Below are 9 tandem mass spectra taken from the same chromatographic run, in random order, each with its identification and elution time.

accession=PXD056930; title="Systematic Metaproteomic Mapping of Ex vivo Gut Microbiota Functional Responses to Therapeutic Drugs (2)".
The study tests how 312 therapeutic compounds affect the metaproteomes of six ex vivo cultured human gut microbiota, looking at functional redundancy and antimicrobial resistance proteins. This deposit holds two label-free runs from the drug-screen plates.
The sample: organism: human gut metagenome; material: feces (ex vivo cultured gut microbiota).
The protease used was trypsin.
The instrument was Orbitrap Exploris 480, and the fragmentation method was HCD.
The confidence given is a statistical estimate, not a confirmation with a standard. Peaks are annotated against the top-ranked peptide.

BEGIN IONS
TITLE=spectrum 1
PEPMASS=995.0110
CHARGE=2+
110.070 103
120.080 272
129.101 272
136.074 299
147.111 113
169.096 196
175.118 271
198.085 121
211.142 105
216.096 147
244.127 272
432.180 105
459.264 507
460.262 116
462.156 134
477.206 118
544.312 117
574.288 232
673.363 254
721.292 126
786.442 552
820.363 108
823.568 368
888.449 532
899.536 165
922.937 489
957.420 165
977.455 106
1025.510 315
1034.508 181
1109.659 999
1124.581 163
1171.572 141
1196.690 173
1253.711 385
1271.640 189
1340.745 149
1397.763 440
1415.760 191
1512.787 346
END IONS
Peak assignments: [(175.118, "y1 +R"), (459.264, "y4 +GQV"), (574.288, "y5 +D"), (673.363, "y6 +V"), (786.442, "y7 +L"), (1109.659, "y10 +PLI"), (1196.690, "y11 +S"), (1253.711, "y12 +G"), (1340.745, "y13 +S"), (1397.763, "y14 +G"), (1512.787, "y15 +D"), (216.096, "b3 +GGT"), (477.206, "b5 +NF"), (198.085, "b3-H2O"), (211.142, "PL internal"), (120.080, "F immonium")]
ID: GGTNFDGSGSPLILVDGQVR (prob. 0.99)
RT: 43.4 min

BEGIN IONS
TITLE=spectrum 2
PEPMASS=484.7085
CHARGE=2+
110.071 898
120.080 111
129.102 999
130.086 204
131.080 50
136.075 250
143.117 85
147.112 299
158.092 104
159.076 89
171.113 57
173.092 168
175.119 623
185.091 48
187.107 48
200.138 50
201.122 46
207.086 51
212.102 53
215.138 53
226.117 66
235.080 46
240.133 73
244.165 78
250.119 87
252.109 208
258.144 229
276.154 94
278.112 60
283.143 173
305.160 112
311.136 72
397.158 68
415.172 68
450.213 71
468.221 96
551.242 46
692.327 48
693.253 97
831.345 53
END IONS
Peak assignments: [(147.112, "y1 +K"), (276.154, "y2 +E"), (831.345, "y6"), (252.109, "b2 +HN"), (415.172, "b3 +Y"), (693.253, "b5 +YD"), (129.102, "y1-H2O"), (130.086, "y1-NH3"), (258.144, "y2-H2O"), (235.080, "b2-NH3"), (397.158, "b3-H2O"), (250.119, "NY-CO internal"), (278.112, "NY internal"), (110.071, "H immonium"), (136.075, "Y immonium")]
ID: HNYYDEK (prob. 0.99)
RT: 9.6 min

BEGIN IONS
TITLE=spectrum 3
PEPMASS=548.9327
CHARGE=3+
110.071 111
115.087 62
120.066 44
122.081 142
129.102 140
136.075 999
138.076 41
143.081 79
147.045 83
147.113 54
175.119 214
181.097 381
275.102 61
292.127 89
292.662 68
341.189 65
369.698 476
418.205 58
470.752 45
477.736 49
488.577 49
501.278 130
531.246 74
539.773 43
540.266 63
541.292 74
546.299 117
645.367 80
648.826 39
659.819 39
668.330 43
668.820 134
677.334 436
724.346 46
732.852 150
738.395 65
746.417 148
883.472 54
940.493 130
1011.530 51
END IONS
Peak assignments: [(175.119, "y1 +R"), (418.205, "y3 +NE"), (546.299, "y4 +K"), (645.367, "y5 +V"), (746.417, "y6 +T"), (883.472, "y7 +H"), (940.493, "y8 +G"), (470.752, "y8++"), (1011.530, "y9 +A"), (648.826, "y12++ +GNN"), (677.334, "y13++ +G"), (292.127, "b2 +YQ"), (668.330, "y13-H2O++"), (668.820, "y13-NH3++"), (732.852, "y14-NH3++"), (275.102, "b2-NH3"), (110.071, "H immonium"), (136.075, "Y immonium")]
ID: YQGGNNAGHTVKNER (prob. 0.99)
RT: 5.9 min

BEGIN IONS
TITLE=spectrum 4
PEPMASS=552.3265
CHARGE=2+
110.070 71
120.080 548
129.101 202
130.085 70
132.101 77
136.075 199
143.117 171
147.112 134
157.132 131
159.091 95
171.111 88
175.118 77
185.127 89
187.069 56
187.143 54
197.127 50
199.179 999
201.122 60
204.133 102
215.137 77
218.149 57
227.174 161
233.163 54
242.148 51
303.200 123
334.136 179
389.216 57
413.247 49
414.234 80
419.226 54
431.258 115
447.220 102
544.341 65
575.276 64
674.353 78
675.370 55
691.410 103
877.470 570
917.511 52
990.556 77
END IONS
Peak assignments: [(147.112, "y1 +K"), (204.133, "y2 +G"), (303.200, "y3 +V"), (431.258, "y4 +Q"), (544.341, "y5 +I"), (691.410, "y6 +F"), (877.470, "y8 +GE"), (990.556, "y9 +I"), (227.174, "b2 +LI"), (129.101, "y1-H2O"), (130.085, "y1-NH3"), (413.247, "y4-H2O"), (414.234, "y4-NH3"), (199.179, "a2"), (143.117, "IG-CO internal"), (171.111, "IG internal"), (187.069, "GE internal"), (242.148, "IQ internal"), (334.136, "GEF internal"), (389.216, "FIQ internal"), (447.220, "IGEF internal"), (120.080, "F immonium")]
ID: LIGEFIQVGK (prob. 0.99)
RT: 37.8 min

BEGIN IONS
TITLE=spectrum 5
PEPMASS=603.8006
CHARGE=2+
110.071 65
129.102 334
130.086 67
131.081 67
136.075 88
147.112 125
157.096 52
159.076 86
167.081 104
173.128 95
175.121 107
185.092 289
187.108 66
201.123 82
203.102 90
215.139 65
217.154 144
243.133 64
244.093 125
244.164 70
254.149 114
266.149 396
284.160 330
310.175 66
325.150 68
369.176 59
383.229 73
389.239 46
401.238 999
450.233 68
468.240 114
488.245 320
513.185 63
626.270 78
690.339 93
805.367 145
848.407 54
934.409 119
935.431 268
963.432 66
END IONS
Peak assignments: [(147.112, "y1 +K"), (310.175, "y2 +Y"), (848.407, "y6"), (935.431, "y7 +S"), (159.076, "b2 +AS"), (129.102, "y1-H2O"), (130.086, "y1-NH3"), (254.149, "b3-H2O"), (131.081, "a2"), (244.164, "a3"), (110.071, "H immonium"), (136.075, "Y immonium")]
ID: ASISC(+57.02)QHIYK (prob. 0.99)
RT: 16.2 min

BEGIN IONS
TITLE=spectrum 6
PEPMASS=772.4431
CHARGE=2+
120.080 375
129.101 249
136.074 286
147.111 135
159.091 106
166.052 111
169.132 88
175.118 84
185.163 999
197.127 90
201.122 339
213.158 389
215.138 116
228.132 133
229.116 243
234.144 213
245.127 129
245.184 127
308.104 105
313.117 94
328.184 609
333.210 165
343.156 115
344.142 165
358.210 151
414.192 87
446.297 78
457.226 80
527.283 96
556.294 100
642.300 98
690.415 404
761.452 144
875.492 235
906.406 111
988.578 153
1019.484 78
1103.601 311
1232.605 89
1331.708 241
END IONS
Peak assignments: [(147.111, "y1 +K"), (234.144, "y2 +S"), (333.210, "y3 +V"), (446.297, "y4 +I"), (690.415, "y6 +PF"), (761.452, "y7 +A"), (875.492, "y8 +N"), (988.578, "y9 +L"), (1103.601, "y10 +D"), (1331.708, "y12 +DI"), (213.158, "b2 +VI"), (328.184, "b3 +D"), (556.294, "b5 +ID"), (129.101, "y1-H2O"), (185.163, "a2"), (201.122, "ID-CO internal"), (228.132, "LN internal"), (229.116, "ID internal"), (245.127, "PF internal"), (343.156, "DLN internal"), (344.142, "DID internal"), (358.210, "PFI internal"), (457.226, "IDID internal"), (120.080, "F immonium")]
ID: VIDIDLNAPFIVSK (prob. 0.99)
RT: 50.3 min

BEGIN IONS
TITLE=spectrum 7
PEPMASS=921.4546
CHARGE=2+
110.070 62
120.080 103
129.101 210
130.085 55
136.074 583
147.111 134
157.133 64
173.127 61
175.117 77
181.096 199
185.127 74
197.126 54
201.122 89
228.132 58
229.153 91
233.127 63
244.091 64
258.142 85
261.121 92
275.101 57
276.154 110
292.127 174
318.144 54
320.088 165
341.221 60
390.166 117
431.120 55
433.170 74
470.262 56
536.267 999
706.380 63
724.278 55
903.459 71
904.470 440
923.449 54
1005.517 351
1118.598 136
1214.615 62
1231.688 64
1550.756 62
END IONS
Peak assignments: [(147.111, "y1 +K"), (276.154, "y2 +E"), (536.267, "y4 +PY"), (706.380, "y6 +GI"), (904.470, "y8 +PT"), (1005.517, "y9 +T"), (1118.598, "y10 +I"), (1231.688, "y11 +L"), (1550.756, "y14 +DGM(+15.99)"), (292.127, "b2 +YQ"), (129.101, "y1-H2O"), (130.085, "y1-NH3"), (258.142, "y2-H2O"), (275.101, "b2-NH3"), (233.127, "PY-CO internal"), (244.091, "QD internal"), (261.121, "PY internal"), (318.144, "GM(+15.99)L internal"), (320.088, "DGM(+15.99) internal"), (390.166, "PYE internal"), (433.170, "DGM(+15.99)L internal"), (136.074, "Y immonium")]
ID: YQDGM(+15.99)LITPTGIPYEK (prob. 0.99)
RT: 36.2 min

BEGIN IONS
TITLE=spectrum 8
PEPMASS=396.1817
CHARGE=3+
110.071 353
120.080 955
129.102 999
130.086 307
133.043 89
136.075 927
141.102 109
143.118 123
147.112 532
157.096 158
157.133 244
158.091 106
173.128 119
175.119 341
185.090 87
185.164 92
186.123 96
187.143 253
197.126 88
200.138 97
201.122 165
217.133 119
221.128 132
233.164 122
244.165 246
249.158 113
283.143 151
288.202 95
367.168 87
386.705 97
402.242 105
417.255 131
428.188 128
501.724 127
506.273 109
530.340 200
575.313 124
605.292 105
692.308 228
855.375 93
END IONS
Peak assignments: [(147.112, "y1 +K"), (417.255, "y3 +NR"), (692.308, "y5 +C(+57.02)D"), (855.375, "y6 +Y"), (428.188, "y6++"), (501.724, "y7++ +F"), (367.168, "y8+++ +P"), (185.090, "b2 +SP"), (129.102, "y1-H2O"), (130.086, "y1-NH3"), (157.096, "a2"), (120.080, "F immonium"), (133.043, "C(cam) immonium"), (136.075, "Y immonium")]
ID: SPFYC(+57.02)DNRK (prob. 0.99)
RT: 15.6 min

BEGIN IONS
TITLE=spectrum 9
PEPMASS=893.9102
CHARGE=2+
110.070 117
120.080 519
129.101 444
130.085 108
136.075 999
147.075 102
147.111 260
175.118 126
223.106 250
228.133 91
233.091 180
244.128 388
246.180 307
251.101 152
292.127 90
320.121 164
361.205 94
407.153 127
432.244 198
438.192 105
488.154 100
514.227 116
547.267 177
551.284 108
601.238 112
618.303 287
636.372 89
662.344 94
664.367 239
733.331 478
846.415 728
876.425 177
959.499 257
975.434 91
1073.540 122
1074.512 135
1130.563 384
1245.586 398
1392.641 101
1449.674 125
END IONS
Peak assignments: [(147.111, "y1 +K"), (246.180, "y2 +V"), (361.205, "y3 +D"), (432.244, "y4 +A"), (547.267, "y5 +D"), (618.303, "y6 +A"), (733.331, "y7 +D"), (846.415, "y8 +I"), (959.499, "y9 +I"), (1073.540, "y10 +N"), (1130.563, "y11 +G"), (1245.586, "y12 +D"), (1392.641, "y13 +F"), (1449.674, "y14 +G"), (251.101, "b2 +YS"), (129.101, "y1-H2O"), (130.085, "y1-NH3"), (233.091, "b2-H2O"), (320.121, "b3-H2O"), (223.106, "a2"), (228.133, "NI internal"), (292.127, "SGF internal"), (407.153, "SGFD internal"), (120.080, "F immonium"), (136.075, "Y immonium")]
ID: YSSGFDGNIIDADADVK (prob. 0.99)
RT: 35.6 min